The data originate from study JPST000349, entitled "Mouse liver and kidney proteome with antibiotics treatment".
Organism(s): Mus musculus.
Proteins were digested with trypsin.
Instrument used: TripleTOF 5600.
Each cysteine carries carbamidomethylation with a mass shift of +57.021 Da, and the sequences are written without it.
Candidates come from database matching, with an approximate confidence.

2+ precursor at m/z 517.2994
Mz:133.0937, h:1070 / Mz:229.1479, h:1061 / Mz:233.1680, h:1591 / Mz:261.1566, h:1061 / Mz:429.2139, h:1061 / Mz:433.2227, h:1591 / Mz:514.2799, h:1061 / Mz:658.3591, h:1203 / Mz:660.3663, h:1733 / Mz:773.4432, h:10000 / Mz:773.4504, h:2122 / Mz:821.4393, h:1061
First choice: FLKAALENK - probable, 90%
PTMs: none; Chemical formula: C48H80N12O13; Precursor mass error: -12.1 ppm; Protein: Ankyrin repeat domain-containing protein 1 (Ankrd1, Q9CR42); Location: 124-132; Residues whose order the peaks leave open: F1-L2, K3-E7, N8-K9
Fragment matches: a2 233.1680, b2 261.1566, b7 773.4504